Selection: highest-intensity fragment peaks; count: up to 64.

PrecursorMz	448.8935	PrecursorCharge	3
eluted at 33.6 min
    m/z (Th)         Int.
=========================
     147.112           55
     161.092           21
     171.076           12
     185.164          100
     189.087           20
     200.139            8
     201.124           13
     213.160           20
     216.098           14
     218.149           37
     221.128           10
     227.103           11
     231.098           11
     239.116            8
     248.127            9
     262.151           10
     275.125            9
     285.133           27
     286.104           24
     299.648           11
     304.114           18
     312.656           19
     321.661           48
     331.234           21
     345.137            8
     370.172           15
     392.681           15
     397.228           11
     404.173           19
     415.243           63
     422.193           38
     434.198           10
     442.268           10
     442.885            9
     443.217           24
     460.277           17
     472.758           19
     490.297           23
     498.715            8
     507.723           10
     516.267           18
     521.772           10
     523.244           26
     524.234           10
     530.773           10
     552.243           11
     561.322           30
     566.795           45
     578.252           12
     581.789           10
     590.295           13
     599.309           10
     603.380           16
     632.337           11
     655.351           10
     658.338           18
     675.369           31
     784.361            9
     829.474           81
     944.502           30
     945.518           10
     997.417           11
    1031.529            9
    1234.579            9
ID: FHHTFNTEIAK [99%]
Mods: none; Calculated monoisotopic mass: 1343.6622 Da; Error: -2.6 ppm; Share of listed intensity explained: 37%; Backbone bonds with an ion: 10 of 10; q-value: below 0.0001; Precursor neutral mass: 1343.659 Da; Stretches of unproven order: none
Peak annotations: 147.112 = y(1) | 200.139 = y(2)-18 | 201.124 = y(2)-17 | 218.149 = y(2) | 285.133 = b(2) | 331.234 = y(3) | 392.681 = b(6)^2 | 422.193 = b(3) | 434.198 = b(7)-18^2 | 442.268 = y(4)-18 | 442.885 = p-18^3 | 443.217 = p-17^3 | 460.277 = y(4) | 498.715 = b(8)-18^2 | 507.723 = b(8)^2 | 521.772 = y(9)-18^2 | 523.244 = b(4) | 530.773 = y(9)^2 | 561.322 = y(5) | 590.295 = y(10)-18^2 | 599.309 = y(10)^2 | 658.338 = y(6)-17 | 675.369 = y(6) | 784.361 = b(6) | 997.417 = b(8)-17
Likely interfering peptide: LVTSDPEINTKK/3 at m/z 448.92, with 213.160 = b(2) | 490.297 = y(4) | 516.267 = b(5) | 603.380 = y(5) | 829.474 = y(7) | 944.502 = y(8)

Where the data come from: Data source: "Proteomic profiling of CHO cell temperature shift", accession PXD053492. The sample derives from Cricetulus griseus. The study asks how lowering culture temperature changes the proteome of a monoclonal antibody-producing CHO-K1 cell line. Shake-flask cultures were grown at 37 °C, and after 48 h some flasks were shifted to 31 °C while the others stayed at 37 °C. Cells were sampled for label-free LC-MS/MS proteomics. Sample conditions: strain: CHO-K1 (monoclonal antibody producing); material: cells; medium: SFM-II; treatment: temperature shift to 31 °C. Cleaved with trypsin. Tandem mass spectra were obtained on Orbitrap Eclipse by means of HCD fragmentation.